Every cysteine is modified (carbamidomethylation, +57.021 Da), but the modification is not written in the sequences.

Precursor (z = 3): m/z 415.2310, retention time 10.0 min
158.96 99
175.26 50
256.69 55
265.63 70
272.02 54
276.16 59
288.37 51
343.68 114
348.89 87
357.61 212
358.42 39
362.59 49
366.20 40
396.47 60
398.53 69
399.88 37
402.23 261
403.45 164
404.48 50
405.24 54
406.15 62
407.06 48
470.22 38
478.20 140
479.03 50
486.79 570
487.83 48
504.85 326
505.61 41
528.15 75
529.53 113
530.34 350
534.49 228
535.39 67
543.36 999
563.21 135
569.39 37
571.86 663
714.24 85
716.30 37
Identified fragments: b2 at 158.96, y4++ at 265.63, b3 at 272.02, b7++ at 357.61, y3 at 402.23, y8++ at 486.79, b5 at 528.15, y4 at 530.34, y9++ at 543.36, y10-NH3++ or y10-H2O++ at 563.21, y10++ at 571.86, b7 at 714.24, y6 at 716.30
Putative IDs:
1. TGIKQGEQNIR - almost certain
Mods: none
Molecular formula: C51H90N18O18
Precursor error: +2.5 ppm
Intensity explained: 62%
Bonds covered: 6 of 10
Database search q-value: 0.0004
Protein's organism: Trichococcus patagoniensis

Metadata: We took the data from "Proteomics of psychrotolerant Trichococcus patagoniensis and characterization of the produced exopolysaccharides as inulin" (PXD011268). Organism: Trichococcus patagoniensis. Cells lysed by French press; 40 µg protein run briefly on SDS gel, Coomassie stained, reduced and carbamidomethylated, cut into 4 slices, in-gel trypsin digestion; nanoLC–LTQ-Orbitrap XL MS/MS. Sample conditions: strain: DSM 18806T; material: cells; treatment: growth at 0 °C; extract: French press lysate, in-gel tryptic digest; fraction: gel slice b. Digestion enzyme: trypsin. For these spectra the fragmentation method was CID. Fragment m/z values are accurate only to about 0.5.